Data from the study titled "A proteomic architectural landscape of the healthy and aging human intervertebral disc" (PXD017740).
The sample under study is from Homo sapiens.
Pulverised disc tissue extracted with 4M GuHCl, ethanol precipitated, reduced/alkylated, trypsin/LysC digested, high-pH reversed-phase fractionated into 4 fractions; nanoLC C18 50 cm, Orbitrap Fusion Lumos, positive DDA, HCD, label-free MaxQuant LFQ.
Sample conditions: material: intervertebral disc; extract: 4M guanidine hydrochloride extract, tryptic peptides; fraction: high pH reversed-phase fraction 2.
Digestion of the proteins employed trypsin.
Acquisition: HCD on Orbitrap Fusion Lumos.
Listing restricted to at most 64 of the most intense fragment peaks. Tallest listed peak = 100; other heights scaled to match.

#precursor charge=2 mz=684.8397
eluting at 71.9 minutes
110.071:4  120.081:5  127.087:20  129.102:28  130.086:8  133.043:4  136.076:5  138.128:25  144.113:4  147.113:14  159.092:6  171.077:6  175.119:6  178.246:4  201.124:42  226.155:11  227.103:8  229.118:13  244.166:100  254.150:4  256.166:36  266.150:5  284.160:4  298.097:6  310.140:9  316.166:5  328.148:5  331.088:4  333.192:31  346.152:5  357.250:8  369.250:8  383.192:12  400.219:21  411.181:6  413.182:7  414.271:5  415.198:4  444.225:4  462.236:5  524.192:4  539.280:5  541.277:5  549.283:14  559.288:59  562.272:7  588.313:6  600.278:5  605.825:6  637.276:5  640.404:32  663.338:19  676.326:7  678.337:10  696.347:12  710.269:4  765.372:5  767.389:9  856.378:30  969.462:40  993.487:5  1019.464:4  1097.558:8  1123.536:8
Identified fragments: none made
Top candidate: no peptide assigned
Precursor neutral mass: 1367.665 Da